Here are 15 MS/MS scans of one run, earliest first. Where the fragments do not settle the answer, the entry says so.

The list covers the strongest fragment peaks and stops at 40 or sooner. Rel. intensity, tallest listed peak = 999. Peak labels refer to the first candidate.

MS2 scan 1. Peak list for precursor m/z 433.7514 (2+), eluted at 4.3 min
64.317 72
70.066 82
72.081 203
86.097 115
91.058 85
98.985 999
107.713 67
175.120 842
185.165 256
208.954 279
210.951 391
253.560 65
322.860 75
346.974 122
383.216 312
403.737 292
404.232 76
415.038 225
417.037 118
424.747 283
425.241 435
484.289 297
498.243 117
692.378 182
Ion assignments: 175.120 y1 +R | 383.216 y3 +AH | 498.243 y4 +D | 484.289 b4 | 185.165 a2 | 424.747 precursor-H2O(2+) | 425.241 precursor-NH3(2+) | 72.081 V immonium | 86.097 L/I immonium
Best match: VIRDAHR
Conf.: possible
Precursor neutral mass: 865.488 Da

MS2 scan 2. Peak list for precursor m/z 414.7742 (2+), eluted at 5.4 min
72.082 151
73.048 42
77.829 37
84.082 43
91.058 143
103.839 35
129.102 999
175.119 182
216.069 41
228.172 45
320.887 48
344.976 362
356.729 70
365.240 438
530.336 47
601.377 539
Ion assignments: 175.119 y1 +R | 530.336 y4 +NLK | 601.377 y5 +A | 365.240 y6(2+) +K | 228.172 b2 +VK | 356.729 y6-NH3(2+) | 72.082 V immonium | 84.082 K-NH3 immonium
Best match: VKANLKR
Conf.: probable
Precursor error: -0.3 ppm
Precursor neutral mass: 827.534 Da

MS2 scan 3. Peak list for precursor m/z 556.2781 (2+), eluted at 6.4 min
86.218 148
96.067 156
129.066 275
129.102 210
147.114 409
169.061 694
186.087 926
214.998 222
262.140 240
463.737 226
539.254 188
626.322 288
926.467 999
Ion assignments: 147.114 y1 +K | 262.140 y2 +D | 626.322 y5 +HQV | 926.467 y9 | 463.737 y9(2+) | 186.087 b2 +GQ | 129.102 y1-H2O | 169.061 b2-NH3
Best match: GQGGSVHQVDK
Conf.: probable
Precursor error: -0.1 ppm
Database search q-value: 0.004
Precursor neutral mass: 1110.542 Da

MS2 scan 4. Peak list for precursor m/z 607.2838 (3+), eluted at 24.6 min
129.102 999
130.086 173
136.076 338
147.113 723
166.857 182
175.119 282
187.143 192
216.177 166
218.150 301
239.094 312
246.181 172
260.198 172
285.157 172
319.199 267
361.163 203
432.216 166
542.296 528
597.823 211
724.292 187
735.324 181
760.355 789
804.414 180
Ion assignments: -
Best match: none found
Precursor neutral mass: 1818.830 Da

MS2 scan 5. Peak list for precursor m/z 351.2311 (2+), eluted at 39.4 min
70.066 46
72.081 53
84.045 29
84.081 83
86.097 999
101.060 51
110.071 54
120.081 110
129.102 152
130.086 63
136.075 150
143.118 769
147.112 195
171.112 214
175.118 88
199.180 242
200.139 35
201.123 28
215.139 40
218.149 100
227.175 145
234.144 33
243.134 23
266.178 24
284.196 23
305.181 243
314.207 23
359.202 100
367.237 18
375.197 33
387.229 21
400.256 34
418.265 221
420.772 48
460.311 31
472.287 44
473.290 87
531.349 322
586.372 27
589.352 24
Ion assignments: 147.112 y1 +K | 218.149 y2 +A | 305.181 y3 +S | 418.265 y4 +L | 531.349 y5 +L | 266.178 y5(2+) | 171.112 b2 +GL | 284.196 b3 +L | 129.102 y1-H2O | 130.086 y1-NH3 | 200.139 y2-H2O | 201.123 y2-NH3 | 400.256 y4-H2O | 314.207 y6-NH3(2+) | 143.118 a2 | 199.180 int. LL-CO | 227.175 int. LL | 84.081 K-NH3 immonium | 86.097 L/I immonium
Best match: GLLLSAK
Conf.: probable
Precursor error: -1.0 ppm
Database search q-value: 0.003
Precursor neutral mass: 700.448 Da

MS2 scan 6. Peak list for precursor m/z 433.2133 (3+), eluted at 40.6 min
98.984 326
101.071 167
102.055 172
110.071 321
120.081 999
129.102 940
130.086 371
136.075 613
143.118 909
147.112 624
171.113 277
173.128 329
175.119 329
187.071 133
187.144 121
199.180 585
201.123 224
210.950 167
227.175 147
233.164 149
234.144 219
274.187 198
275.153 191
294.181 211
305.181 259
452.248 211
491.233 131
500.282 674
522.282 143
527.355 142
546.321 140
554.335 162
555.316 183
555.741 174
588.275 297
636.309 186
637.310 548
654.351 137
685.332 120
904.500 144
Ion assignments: -
Best match: unidentified
Precursor neutral mass: 1296.618 Da

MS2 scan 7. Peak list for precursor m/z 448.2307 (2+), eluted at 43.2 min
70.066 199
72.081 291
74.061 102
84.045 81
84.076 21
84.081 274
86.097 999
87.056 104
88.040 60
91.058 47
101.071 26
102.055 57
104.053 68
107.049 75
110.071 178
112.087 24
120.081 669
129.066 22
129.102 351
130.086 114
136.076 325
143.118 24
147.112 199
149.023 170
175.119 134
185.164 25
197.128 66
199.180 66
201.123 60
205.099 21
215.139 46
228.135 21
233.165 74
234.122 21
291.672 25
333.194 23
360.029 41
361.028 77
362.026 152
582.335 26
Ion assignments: -
Best match: no confident match
Precursor neutral mass: 894.447 Da

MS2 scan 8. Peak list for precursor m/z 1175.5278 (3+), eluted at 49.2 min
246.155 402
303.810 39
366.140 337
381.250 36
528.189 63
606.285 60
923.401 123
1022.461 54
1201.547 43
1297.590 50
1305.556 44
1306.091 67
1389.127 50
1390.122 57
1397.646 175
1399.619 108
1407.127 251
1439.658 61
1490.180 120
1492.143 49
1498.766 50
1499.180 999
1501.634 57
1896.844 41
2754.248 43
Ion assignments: -
Best match: unidentified
Precursor neutral mass: 3523.562 Da

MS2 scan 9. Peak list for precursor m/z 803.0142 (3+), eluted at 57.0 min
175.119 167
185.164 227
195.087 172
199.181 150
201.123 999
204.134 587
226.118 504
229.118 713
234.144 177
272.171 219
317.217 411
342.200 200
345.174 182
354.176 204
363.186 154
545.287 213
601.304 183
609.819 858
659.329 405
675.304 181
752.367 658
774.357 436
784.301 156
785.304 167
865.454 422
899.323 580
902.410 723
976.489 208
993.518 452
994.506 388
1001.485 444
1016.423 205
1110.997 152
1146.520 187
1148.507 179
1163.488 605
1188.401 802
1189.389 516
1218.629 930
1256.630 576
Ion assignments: -
Best match: unassigned
Precursor neutral mass: 2406.021 Da
A peptide near this m/z would explain some peaks: VDLQM[Oxidation]VQDNPLC[Carbamidomethyl]R, charge 2, m/z 802.38; its peaks: 175.119 y1 | 545.287 y4 | 659.329 y5 | 774.357 y6 | 902.410 y7 | 1001.485 y8

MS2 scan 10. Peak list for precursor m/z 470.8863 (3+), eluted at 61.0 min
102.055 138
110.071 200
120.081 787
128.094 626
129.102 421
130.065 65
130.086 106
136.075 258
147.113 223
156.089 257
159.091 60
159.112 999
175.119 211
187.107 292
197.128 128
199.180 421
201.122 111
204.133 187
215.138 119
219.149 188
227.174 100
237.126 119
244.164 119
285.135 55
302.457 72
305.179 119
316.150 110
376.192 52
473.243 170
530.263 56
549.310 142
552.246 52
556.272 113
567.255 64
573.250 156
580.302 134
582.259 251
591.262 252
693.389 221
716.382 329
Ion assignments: -
Best match: none found
Precursor neutral mass: 1409.637 Da

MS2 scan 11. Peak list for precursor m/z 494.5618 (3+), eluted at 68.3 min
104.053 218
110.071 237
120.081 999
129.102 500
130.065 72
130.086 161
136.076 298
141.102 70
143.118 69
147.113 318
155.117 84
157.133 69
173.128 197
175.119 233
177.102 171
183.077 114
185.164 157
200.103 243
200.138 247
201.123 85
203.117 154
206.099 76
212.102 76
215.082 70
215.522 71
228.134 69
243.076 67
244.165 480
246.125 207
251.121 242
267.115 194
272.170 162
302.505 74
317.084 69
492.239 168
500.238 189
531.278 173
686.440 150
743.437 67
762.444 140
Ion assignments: -
Best match: no reliable match
Precursor neutral mass: 1480.664 Da

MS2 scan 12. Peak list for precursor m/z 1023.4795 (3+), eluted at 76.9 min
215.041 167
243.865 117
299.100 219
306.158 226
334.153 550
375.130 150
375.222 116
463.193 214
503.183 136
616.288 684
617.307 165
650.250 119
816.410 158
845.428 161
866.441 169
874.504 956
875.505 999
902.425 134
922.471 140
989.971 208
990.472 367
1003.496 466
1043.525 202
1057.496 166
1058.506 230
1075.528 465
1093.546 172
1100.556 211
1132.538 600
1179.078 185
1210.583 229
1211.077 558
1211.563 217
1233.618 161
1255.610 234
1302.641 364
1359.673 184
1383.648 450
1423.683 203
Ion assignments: -
Best match: not identified
Precursor neutral mass: 3067.417 Da

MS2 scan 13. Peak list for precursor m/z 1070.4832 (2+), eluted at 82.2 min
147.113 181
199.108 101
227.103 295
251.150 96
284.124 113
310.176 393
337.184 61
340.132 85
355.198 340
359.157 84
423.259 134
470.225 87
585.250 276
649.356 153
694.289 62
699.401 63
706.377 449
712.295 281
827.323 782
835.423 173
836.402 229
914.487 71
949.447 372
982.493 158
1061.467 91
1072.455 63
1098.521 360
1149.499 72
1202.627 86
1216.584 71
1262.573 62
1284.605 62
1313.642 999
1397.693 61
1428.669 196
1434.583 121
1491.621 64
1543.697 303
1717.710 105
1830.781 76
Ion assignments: -
Best match: no reliable match
Precursor neutral mass: 2138.952 Da

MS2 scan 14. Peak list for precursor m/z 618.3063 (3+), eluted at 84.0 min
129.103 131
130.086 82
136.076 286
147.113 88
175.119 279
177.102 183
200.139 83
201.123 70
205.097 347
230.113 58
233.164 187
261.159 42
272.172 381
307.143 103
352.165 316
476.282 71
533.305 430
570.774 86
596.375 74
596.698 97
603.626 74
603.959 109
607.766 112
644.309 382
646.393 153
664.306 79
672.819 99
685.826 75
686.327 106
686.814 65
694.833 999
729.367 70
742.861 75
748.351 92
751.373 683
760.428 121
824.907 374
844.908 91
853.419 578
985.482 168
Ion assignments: -
Best match: unassigned
Precursor neutral mass: 1851.897 Da

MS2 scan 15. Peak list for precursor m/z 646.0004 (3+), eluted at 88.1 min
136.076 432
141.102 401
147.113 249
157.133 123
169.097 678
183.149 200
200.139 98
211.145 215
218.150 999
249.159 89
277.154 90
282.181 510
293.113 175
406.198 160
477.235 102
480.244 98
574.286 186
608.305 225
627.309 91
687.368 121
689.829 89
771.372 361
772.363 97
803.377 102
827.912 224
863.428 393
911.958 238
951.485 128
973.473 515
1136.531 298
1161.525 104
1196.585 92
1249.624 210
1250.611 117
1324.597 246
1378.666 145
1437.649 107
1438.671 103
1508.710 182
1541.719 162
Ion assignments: -
Best match: unassigned
Precursor neutral mass: 1934.979 Da

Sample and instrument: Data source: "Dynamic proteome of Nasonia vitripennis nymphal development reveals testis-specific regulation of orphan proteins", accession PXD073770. The sample was sourced from Nasonia vitripennis. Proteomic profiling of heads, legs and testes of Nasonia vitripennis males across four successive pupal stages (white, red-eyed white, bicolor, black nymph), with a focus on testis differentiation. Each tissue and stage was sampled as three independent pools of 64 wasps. Proteins were subjected to digestion with trypsin. Mass spectrometer: Q Exactive HF.